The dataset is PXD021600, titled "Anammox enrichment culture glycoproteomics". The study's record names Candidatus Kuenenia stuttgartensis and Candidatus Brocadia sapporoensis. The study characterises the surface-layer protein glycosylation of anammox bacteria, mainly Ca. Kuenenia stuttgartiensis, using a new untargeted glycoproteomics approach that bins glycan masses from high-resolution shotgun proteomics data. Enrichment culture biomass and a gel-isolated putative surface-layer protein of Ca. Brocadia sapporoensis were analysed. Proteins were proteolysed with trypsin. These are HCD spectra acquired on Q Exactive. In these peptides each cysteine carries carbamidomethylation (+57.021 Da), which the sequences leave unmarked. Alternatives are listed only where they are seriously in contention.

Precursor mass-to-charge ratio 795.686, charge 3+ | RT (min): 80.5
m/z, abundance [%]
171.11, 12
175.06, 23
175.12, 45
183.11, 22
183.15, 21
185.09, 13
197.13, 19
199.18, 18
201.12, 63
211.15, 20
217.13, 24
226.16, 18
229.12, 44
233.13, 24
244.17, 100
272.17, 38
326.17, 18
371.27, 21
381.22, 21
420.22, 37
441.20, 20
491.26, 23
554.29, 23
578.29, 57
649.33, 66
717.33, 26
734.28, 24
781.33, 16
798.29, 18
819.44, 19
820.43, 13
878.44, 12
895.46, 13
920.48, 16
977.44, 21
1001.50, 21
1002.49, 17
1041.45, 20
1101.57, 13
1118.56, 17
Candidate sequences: {"LPLDDLNNYDGNPYGM[Oxidation]AM[Oxidation]DPK": "90%"}
Mods: oxidation on M16 and oxidation on M18
Molecular formula: C102H153N25O37S2
Share of listed intensity explained: 31%
Cleavages seen: 6 of 20
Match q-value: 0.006
Residues whose order the peaks leave open: L1-P2, L3-D5, L6-N8, Y9-N12, P13-Y14, G15-D19, P20-K21
Assigned peaks: y2 (244.17), y7 (781.33), y9 (1041.45), b2 (211.15), b5 (554.29), b8 (895.46), y2-18 (226.16), y7-64 (717.33), y9-64 (977.44), b8-17 (878.44), a2 (183.15), PLD internal (326.17), PLDD internal (441.20)